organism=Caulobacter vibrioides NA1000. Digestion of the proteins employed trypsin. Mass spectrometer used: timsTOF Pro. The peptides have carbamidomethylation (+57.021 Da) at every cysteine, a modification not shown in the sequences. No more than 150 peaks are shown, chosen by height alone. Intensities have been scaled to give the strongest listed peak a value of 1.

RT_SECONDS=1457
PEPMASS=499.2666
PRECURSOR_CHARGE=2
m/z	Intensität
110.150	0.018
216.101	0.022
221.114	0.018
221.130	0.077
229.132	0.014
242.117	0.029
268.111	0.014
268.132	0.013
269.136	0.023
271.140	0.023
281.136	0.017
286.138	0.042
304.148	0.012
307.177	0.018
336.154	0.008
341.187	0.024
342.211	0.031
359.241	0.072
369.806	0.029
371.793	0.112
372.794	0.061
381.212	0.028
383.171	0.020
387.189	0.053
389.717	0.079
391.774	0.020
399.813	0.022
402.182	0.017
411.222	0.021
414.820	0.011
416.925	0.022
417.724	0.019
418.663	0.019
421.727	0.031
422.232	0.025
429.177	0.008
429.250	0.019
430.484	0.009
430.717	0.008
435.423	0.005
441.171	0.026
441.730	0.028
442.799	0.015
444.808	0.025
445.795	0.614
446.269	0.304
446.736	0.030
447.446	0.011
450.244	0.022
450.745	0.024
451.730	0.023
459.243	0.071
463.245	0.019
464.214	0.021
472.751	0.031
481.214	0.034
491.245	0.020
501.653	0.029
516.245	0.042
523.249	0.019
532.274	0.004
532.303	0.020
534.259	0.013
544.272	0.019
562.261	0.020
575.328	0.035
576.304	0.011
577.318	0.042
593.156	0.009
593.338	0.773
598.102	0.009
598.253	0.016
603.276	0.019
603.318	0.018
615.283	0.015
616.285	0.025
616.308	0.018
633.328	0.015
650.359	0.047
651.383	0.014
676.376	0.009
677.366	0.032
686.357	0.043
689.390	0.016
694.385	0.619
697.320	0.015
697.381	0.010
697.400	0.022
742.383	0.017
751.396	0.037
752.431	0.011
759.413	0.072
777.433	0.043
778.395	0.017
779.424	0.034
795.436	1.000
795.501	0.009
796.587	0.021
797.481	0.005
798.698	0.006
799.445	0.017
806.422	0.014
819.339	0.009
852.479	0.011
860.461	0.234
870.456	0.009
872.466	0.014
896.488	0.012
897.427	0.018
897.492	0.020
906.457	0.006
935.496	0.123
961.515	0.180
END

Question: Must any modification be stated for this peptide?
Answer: No, there is none to report.

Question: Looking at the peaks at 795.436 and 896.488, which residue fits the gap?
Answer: gap=101.052; residue=threonine (T); residue mass=101.048

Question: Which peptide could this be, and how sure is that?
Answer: TTTTFSLAR, probability 0.99

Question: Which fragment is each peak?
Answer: 229.132 is y2-NH3+, 286.138 is b3-H2O+, 304.148 is b3+, 336.154 is internal-TFS, 342.211 is y3-NH3+, 359.241 is y3+, 387.189 is b4-H2O+, 429.250 is y4-NH3+, 446.269 is y4+, 534.259 is b5-H2O+, 575.328 is y5-H2O+, 576.304 is y5-NH3+, 593.338 is y5+, 676.376 is y6-H2O+, 677.366 is y6-NH3+, 694.385 is y6+, 778.395 is y7-NH3+, 795.436 is y7+, 896.488 is y8+

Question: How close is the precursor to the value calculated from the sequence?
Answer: The calculated m/z equals 499.2693; accordingly, the error equals -5.4 ppm.

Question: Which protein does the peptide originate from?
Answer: non-specific protein-tyrosine kinase (CCNA_00163, A0A0H3C4L4), residues 557 to 565.

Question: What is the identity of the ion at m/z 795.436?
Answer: The signal at m/z 795.436 is annotated y7+: the last 7 residues (TTFSLAR), charge 1+.